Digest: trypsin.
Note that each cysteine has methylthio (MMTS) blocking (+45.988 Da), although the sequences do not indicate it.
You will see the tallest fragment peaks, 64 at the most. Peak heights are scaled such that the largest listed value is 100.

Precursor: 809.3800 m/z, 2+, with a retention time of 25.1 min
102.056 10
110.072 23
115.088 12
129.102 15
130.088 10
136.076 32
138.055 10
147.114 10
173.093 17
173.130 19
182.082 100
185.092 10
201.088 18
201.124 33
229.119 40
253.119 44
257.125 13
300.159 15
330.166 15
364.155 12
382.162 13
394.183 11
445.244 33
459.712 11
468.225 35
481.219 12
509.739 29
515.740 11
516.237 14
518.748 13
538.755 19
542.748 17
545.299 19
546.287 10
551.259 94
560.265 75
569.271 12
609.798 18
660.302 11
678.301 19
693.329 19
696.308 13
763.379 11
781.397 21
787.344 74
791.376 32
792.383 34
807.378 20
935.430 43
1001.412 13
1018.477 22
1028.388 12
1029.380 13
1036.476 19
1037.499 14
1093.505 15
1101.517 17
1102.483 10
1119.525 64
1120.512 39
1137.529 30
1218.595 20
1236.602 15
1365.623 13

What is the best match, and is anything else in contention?
AANLAHDNQTTVEAY - 99%

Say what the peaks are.
182.082 [y1]; 253.119 [y2]; 382.162 [y3]; 257.125 [b3]; 693.329 [b7]; 807.378 [b8]; 935.430 [b9]; 468.225 [b9(2+)]; 1036.476 [b10]; 518.748 [b10(2+)]; 1137.529 [b11]; 569.271 [b11(2+)]; 1236.602 [b12]; 364.155 [y3-H2O]; 459.712 [b9-NH3(2+)]; 1018.477 [b10-H2O]; 509.739 [b10-H2O(2+)]; 1119.525 [b11-H2O]; 1120.512 [b11-NH3]; 560.265 [b11-H2O(2+)]; 1218.595 [b12-H2O]; 609.798 [b12-H2O(2+)]; 115.088 [a2]; 173.093 [internal-EA-CO]; 173.130 [internal-TV-CO]; 201.088 [internal-EA]; 201.124 [internal-TV]; 229.119 [internal-VE]; 300.159 [internal-VEA]; 330.166 [internal-TVE]; 102.056 [imm. E]; 110.072 [imm. H]; 136.076 [imm. Y]

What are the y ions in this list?
y1, y2 and y3.

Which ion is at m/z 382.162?
You are looking at y3 at m/z 382.162, which corresponds to the last 3 residues (EAY), charge 1+.

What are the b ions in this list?
b3, b7, b8, b9, b10, b11 and b12.